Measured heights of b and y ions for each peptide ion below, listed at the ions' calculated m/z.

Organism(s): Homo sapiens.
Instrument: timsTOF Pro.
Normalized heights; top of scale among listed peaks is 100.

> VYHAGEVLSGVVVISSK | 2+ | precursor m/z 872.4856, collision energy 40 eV
1) (321.177, 41%) y3+
2) (400.198, 66%) b3+
3) (434.261, 87%) y4+
4) (471.235, 100%) b4+
5) (528.257, 43%) b5+
6) (533.329, 36%) y5+
7) (657.299, 38%) b6+
8) (756.367, 65%) b7+
9) (869.452, 51%) b8+
10) (875.520, 48%) y9+
11) (956.484, 30%) b9+
12) (988.604, 57%) y10+
13) (1013.505, 40%) b10+
14) (1087.672, 19%) y11+
15) (1273.736, 21%) y13+
16) (1310.710, 68%) b13+
17) (1344.773, 30%) y14+
18) (1423.794, 23%) b14+

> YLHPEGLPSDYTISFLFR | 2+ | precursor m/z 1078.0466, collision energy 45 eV
1) (414.214, 100%) b3+
2) (810.414, 53%) b7+
3) (1109.526, 64%) b10+
4) (1345.679, 29%) y11+
5) (1458.763, 41%) y12+

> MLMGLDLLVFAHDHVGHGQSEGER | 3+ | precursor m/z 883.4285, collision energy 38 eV
1) (245.132, 38%) b2+
2) (376.172, 58%) b3+
3) (450.202, 63%) y8++
4) (596.776, 47%) y11++
5) (661.305, 54%) b6+
6) (705.316, 13%) y6+
7) (722.819, 58%) y13++
8) (831.872, 42%) y15++
9) (881.406, 70%) y16++
10) (994.490, 100%) y18++
11) (1055.486, 24%) y10+
12) (1137.057, 91%) y21++
13) (1202.577, 67%) y22++
14) (1341.706, 14%) b12+